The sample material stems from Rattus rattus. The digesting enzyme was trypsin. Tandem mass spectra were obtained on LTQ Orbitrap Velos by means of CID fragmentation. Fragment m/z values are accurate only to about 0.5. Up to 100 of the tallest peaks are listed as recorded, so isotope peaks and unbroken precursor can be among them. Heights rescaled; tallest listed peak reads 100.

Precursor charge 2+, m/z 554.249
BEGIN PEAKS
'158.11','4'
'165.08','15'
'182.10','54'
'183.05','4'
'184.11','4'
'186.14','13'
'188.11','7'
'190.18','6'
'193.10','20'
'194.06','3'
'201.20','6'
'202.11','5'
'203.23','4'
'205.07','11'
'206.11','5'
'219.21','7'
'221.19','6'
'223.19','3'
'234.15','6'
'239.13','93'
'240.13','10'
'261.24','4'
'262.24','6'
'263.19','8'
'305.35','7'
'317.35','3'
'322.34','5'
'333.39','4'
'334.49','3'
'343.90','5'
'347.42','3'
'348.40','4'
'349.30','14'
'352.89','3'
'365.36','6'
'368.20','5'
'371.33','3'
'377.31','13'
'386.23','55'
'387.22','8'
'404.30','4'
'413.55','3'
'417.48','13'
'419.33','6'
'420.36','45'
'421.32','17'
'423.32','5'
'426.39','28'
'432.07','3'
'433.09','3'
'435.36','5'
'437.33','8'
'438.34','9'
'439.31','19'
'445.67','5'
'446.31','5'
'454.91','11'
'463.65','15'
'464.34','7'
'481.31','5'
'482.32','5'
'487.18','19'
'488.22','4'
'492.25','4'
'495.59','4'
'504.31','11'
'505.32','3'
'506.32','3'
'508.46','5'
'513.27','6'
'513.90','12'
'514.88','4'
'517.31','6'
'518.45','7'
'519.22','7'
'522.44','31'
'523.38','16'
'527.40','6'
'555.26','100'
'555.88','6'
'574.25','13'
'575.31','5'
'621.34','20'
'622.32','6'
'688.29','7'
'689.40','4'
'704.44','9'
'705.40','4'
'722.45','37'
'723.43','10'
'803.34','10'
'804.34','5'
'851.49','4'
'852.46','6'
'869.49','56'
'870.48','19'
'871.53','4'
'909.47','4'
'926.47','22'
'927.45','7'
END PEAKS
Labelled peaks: 182.10 y1; 239.13 y2; 386.23 y3; 487.18 y4; 574.25 y5; 688.29 y6; 420.36 b1; 621.34 b3; 722.45 b4; 869.49 b5; 926.47 b6; 165.08 y1-NH3; 368.20 y3-H2O; 517.31 b2-NH3; 704.44 b4-H2O; 851.49 b5-H2O; 852.46 b5-NH3; 909.47 b6-NH3; 387.22 y3 iso1; 421.32 b1 iso1; 488.22 y4 iso1; 575.31 y5 iso1; 622.32 b3 iso1; 689.40 y6 iso1; 723.43 b4 iso1; 870.48 b5 iso1; 927.45 b6 iso1
Peptide: [iTRAQ8plex]-DNSTM[Oxidation]GY
Probability correct: 0.99
Mods: an iTRAQ 8-plex tag on the N-terminus and oxidation on M5; Chemical formula: C38[13C]7H70N11[15N]O18S; Calculated monoisotopic mass: 1106.4857 Da; Measured neutral mass: 1106.483 Da; Cleavage: one end was not made by the enzyme; Order not shown by the fragments: none